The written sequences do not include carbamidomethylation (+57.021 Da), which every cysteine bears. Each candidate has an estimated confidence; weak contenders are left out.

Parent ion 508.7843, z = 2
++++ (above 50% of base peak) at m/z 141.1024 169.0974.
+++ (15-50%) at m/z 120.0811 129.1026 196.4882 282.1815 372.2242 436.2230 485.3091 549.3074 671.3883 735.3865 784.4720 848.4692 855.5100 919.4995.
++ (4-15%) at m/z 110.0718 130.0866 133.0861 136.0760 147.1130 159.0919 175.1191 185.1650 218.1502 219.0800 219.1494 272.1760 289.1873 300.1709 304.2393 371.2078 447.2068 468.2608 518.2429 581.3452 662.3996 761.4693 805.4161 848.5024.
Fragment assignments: y1-H2O = 129.10; y1-NH3 = 130.09; a2 = 141.10; y1 = 147.11; imm W = 159.09; b2 = 169.10; y2 = 218.15; internal M(+15.99)A = 219.08; internal LW-CO = 272.18; b3 = 282.18; y3 = 289.19; internal LW = 300.17; internal ALW = 371.21; y4-CH4SO = 372.22; y4 = 436.22; internal WIM(+15.99) = 447.21; b4 = 468.26; y5-CH4SO = 485.31; internal WIM(+15.99)A = 518.24; y5 = 549.31; b5 = 581.35; y6-CH4SO = 671.39; y6 = 735.39; y7-CH4SO = 784.47; y7 = 848.47; y8-CH4SO = 855.51; y8 = 919.50
Best match: PALWIM(+15.99)AAK (confident)
Formula: C48H77N11O11S
Precursor mass error: +1.5 ppm
Matched intensity: 80%
Cleavages seen: 8 of 8
Species: Homo sapiens

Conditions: Sample species: Homo sapiens. Sample details: strain: HEK293; material: cells; fraction: 13. Enzyme: trypsin. Which fragmentation method? HCD.